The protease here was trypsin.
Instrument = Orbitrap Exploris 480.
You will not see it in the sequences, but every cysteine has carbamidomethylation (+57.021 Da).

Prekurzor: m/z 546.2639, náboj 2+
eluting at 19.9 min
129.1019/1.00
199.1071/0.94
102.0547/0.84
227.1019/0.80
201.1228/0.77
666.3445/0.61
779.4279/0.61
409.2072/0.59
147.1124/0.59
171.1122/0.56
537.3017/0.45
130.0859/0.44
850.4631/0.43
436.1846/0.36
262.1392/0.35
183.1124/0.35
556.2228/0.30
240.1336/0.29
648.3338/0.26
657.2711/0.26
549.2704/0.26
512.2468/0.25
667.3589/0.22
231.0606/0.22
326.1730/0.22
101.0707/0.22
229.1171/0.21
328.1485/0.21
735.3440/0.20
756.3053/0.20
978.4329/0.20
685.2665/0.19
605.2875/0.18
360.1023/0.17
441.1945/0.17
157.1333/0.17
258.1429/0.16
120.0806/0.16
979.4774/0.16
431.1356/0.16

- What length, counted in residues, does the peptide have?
  A total of 8 residues.

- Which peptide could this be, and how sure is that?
  LDQWLCEK [very high]

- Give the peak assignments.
  immonium Q 101.0707; immonium E 102.0547; y1-H2O 129.1019; y1-NH3 130.0859; y1 147.1124; a2 201.1228; b2 229.1171; y2-H2O 258.1429; y3 436.1846; y4 549.2704; y5 735.3440; y7 978.4329
Apparently also in the isolation window: TPEVDDEALEKFDK, charge 3, m/z 545.93; its peaks: b2 199.1071; y2 262.1392; b3 328.1485; y3 409.2072; y4 537.3017; b6 657.2711; y5 666.3445; y6 779.4279; y7 850.4631